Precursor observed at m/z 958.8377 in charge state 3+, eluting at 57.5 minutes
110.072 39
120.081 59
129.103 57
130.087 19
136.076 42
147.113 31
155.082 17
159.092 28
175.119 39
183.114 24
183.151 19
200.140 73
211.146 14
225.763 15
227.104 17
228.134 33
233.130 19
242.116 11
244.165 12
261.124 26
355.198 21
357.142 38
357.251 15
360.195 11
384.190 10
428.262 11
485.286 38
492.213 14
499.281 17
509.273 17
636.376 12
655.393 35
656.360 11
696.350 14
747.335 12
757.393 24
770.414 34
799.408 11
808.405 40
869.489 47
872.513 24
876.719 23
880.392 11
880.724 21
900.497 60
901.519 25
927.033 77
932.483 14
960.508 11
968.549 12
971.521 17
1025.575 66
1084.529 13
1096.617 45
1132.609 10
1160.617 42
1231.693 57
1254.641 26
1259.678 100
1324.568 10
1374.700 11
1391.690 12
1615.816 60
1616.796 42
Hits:
1. YQERPLLPYVPGSDYAGVVDAVGPGVR (90%)
Formula: C131H200N34O39
Monoisotopic mass: 2873.4712 Da
Share of listed intensity explained: 47%
Cleavages seen: 15 of 26
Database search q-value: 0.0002
Taxon: Triticum aestivum
Residues whose order the peaks leave open: Y1-L7, P11-S13, A21-V22, P24-V26
Peaks accounted for: Y immonium 136.076 | y1 175.119 | int AGV 228.134 | int PGS 242.116 | int PGSD 357.142 | int PYV 360.195 | y4 428.262 | y5 485.286 | b8(2+) 499.281 | y7 655.393 | y8 770.414 | b14-H2O(2+) 799.408 | b14(2+) 808.405 | y9 869.489 | b7 900.497 | y10 968.549 | y11 1025.575 | y12 1096.617 | b9 1160.617 | a10 1231.693 | b10 1259.678 | y14 1374.700 | b14 1615.816

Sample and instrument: Sample organism: Triticum aestivum. Recorded for this sample: material: protoplasts; genotype: transient expression of TaSGT1-GFP; treatment: bait TaSGT1-GFP; time: 16 h after transfection; extract: immunoprecipitation eluate. Protease: trypsin. Tandem mass spectra were obtained by HCD.